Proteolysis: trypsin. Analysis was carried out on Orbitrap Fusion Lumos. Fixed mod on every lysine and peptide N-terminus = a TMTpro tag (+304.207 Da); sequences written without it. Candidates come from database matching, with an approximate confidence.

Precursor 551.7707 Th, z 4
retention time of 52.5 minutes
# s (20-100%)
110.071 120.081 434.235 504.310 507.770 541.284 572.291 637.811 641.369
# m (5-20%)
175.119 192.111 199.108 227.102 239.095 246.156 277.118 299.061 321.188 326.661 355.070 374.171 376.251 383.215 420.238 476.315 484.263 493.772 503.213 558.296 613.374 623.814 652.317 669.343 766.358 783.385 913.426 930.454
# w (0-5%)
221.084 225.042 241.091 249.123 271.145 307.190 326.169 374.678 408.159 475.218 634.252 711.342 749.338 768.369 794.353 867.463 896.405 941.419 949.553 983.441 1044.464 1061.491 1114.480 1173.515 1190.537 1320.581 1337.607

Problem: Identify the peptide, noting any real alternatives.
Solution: AQHPEFEMFNQGTHAR (prob. 99%)

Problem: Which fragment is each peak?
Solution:
110.071 imm H
120.081 imm F
175.119 y1
192.111 y3++
199.108 internal PE-CO
227.102 internal PE
246.156 y2
249.123 internal EF-CO
271.145 y5++
277.118 internal EF
321.188 b3++
326.169 y6-H2O++
326.661 y6-NH3++
374.171 internal PEF
376.251 b1
383.215 y3
408.159 internal FEM
434.235 b5++
476.315 a2
484.263 y4
503.213 internal PEFE
504.310 b2
507.770 b6++
541.284 y5
572.291 b7++
613.374 a3
634.252 internal PEFEM
637.811 b8++
641.369 b3
652.317 y6-NH3
669.343 y6
711.342 b9++
766.358 y7-NH3
768.369 b10++
783.385 y7
867.463 b5
913.426 y8-NH3
930.454 y8
1044.464 y9-NH3
1061.491 y9
1173.515 y10-NH3
1190.537 y10
1320.581 y11-NH3
1337.607 y11

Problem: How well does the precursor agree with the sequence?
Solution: The mass error is -0.8 ppm, as the calculated m/z is 551.7711.

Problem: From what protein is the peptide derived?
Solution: nitrite reductase (cytochrome; ammonia-forming) (nrfA, Q6MJF3), residues 295 to 310.